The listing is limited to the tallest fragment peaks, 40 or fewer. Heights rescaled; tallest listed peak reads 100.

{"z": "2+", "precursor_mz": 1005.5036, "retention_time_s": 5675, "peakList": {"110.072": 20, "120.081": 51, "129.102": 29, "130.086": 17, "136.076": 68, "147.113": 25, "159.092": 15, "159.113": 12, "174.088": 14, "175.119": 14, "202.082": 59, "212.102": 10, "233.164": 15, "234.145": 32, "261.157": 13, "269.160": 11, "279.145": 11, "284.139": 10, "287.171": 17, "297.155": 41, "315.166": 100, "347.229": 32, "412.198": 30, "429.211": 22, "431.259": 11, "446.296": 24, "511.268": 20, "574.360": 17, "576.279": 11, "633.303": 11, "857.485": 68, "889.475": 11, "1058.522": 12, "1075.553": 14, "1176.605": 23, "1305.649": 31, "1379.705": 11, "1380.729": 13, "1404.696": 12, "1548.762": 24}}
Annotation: 315.17 is b3, 857.49 is y7, 202.08 is b2, 120.08 is Imm-F, 297.16 is b3-H2O, 347.23 is y3, 234.15 is y2, 1305.65 is y10, 412.20 is internal PWQ, 129.10 is y1-H2O, 147.11 is y1, 1548.76 is y13, 446.30 is y4, 1176.61 is y9, 511.27 is internal PWQV, 287.17 is a3, 130.09 is y1-NH3, 574.36 is y5, 233.16 is internal LF-CO, 159.09 is Imm-W, 174.09 is a2, 1075.55 is y8, 261.16 is internal LF, 1058.52 is y8-NH3, 284.14 is internal PW
Putative peptide: NSLFGSVETW[Dioxidation]PWQVLSK
Assignment confidence: probable, 85%
Calculated mass: 2008.9894 Da; Precursor error: +1.6 ppm; Explained intensity: 75%; Bond coverage: 12 of 16; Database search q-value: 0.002; Organism: Homo sapiens

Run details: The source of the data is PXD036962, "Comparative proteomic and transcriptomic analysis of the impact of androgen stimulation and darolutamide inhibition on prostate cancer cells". Sample species: Homo sapiens. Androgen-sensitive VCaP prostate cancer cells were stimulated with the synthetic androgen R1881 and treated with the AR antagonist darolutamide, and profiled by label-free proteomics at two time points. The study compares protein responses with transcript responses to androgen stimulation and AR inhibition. Experimental condition: strain: VCaP; material: prostate cancer cell line. The proteins had been digested by trypsin. The fragmentation method was HCD, and the measurements were made on Q Exactive Plus.